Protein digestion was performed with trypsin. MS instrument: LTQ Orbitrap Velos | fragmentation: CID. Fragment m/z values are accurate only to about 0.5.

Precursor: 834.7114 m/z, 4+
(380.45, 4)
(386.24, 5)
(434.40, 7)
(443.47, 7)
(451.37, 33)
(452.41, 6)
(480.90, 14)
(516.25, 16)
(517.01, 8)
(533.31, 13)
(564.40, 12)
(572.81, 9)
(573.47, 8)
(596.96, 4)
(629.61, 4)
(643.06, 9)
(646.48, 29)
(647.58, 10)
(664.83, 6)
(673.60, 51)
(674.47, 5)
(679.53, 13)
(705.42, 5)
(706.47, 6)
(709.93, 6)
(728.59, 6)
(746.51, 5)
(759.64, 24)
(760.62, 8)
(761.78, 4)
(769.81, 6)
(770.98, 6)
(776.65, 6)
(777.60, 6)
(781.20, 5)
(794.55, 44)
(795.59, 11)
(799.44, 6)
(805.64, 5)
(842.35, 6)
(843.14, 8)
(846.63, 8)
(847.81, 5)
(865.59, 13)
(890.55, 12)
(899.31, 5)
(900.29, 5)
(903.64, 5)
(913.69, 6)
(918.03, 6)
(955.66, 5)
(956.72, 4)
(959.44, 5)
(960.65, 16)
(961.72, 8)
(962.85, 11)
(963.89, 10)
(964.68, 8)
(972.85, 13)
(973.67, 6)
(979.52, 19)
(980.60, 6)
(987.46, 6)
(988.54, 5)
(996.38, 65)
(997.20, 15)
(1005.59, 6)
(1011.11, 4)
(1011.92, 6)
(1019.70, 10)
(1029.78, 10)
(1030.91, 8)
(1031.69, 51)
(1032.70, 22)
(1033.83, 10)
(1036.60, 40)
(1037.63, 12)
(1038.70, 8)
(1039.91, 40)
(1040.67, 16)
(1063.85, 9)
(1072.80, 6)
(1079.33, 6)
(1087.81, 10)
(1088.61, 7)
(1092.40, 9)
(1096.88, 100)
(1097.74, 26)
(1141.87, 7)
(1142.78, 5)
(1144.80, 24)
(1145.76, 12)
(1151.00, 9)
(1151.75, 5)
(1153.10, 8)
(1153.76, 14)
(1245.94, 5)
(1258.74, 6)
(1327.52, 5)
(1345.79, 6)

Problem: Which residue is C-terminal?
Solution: Lysine, K.

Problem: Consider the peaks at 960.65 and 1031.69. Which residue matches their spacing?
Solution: Gap of 71.04 observed, consistent with residue mass 71.04 for alanine (A).

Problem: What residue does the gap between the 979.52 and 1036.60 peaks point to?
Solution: The step is 57.08; glycine (G) has residue mass 57.02 and matches it.

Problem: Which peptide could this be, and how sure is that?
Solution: (itraq8)-EVILSGGAINSPQLLM(ox)LSGVGNADDLK(itraq8) 99%

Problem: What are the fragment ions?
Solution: y18(2+) = 1096.88 | y16(2+) = 996.38 | b11(2+) = 673.60 | b8 = 1031.69 | y4 = 794.55 | y7 = 1036.60 | y17(2+) = 1039.91 | y1 = 451.37 | b3 = 646.48 | b4 = 759.64 | b9 = 1144.80 | b8 isotope = 1032.70 | y6 = 979.52 | b7 = 960.65 | b7(2+) = 480.90 | y5 = 865.59 | y3 = 679.53 | b16(2+) = 972.85 | b2 = 533.31 | b9 isotope = 1145.76 | y2 = 564.40 | y7 isotope = 1037.63 | y4 isotope = 795.59 | b3 isotope = 647.58 | y18-18(2+) = 1087.81 | b19-18(2+) = 1092.40 | b20(2+) = 1151.00 | b18-18(2+) = 1063.85 | b7 isotope = 961.72 | y19(2+) = 1153.10 | b5 = 846.63 | b4 isotope = 760.62 | y6 isotope = 980.60 | b10 = 1258.74 | y1 isotope = 452.41 | b6 = 903.64 | y22(2+) = 1245.94 | b5 isotope = 847.81

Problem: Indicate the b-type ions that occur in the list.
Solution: b2, b3, b4, b5, b6, b7, b8, b9, b10, b11, b16 and b20.